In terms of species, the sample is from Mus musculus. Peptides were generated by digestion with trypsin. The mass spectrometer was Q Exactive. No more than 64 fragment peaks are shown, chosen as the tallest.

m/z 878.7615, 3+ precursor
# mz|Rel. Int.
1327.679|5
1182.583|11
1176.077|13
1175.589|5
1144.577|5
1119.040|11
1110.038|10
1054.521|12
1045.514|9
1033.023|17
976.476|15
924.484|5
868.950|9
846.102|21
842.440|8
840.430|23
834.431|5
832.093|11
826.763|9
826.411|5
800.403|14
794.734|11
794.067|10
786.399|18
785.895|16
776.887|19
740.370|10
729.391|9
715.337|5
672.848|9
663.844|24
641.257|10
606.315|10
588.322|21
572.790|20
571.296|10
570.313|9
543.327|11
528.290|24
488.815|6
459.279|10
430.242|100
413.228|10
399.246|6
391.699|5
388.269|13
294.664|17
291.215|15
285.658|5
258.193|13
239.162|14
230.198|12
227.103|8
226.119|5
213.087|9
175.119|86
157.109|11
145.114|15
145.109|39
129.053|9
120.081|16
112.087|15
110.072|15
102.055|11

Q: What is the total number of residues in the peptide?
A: A total of 23 residues.

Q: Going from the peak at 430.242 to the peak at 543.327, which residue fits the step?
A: The gap comes to 113.085. The residue that fits is leucine or isoleucine (L/I), residue mass 113.084.

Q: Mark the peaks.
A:
175.119: y1 +R
459.279: y4 +GAR
588.322: y5 +E
294.664: y5^2
800.403: y7 +PD
258.193: b1 +(itraq4)-L
430.242: b3 +GD
543.327: b4 +L
729.391: b6 +GE
1144.577: b10
572.790: b10^2
157.109: y1-18
570.313: y5-18
571.296: y5-17
285.658: y5-18^2
391.699: y7-18^2
663.844: b12-98^2
776.887: b14-98^2
868.950: b16-98^2
230.198: a1
846.102: precursor-98^3
213.087: int. PD
227.103: int. PE
102.055: immonium E
112.087: immonium R-17
145.109: cleaved tag

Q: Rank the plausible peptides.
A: (itraq4)-LGDLGEGSRDLS(ph)PELAPDEGARR, 99%

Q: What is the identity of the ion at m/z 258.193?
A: For m/z 258.193, the assignment is b1: the first residue (L), charge 1+.

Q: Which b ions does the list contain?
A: b1, b3, b4, b6 and b10.